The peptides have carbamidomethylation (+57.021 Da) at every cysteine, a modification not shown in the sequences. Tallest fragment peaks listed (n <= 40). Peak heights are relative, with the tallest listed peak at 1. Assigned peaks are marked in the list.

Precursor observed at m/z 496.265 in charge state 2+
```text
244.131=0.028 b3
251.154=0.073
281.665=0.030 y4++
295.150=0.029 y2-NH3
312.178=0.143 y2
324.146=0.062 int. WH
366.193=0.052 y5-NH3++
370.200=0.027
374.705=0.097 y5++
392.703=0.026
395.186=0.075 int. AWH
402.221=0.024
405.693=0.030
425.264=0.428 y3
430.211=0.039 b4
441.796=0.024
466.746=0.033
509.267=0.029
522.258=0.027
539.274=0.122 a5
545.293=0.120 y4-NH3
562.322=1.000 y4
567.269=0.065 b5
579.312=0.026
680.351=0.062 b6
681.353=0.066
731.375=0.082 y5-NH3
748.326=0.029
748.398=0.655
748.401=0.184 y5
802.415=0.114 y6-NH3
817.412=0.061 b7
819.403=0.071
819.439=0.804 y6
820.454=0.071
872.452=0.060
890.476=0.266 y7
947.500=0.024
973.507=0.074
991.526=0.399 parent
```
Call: TAAWHIHR
How sure: 50%
Next best: TAAWHLHR, 50%
Mass alone cannot separate the I and L versions.
Observed mass: 990.515 Da

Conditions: The sample was obtained from Adineta vaga. Experimental condition: material: whole animal soluble protein extract. The protease used was trypsin. The measurements were made on timsTOF Pro.